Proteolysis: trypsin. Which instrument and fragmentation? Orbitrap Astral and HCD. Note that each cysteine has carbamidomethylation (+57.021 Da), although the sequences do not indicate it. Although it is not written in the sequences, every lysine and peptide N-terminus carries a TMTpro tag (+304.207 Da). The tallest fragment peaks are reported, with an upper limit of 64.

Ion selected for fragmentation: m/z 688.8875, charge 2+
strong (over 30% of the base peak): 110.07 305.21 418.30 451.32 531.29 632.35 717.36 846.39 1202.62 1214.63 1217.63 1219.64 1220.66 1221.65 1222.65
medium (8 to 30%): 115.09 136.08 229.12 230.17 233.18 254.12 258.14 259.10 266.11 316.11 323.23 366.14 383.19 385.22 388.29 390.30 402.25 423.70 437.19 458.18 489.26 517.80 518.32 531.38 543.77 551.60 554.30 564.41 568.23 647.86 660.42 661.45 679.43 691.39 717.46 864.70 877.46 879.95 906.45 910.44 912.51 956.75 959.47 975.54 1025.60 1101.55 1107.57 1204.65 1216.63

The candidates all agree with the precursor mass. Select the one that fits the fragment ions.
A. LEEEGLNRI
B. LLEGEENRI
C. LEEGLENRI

Answer: B

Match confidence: 99%
Identified fragments:
305.21  whole tag
316.11  int. EGE
385.22  y_3-NH3
390.30  a_1
402.25  y_3
418.30  b_1
423.70  y_7++
531.29  y_4
531.38  b_2
660.42  b_3
717.36  y_6
717.46  b_4
846.39  y_7
959.47  y_8
975.54  b_6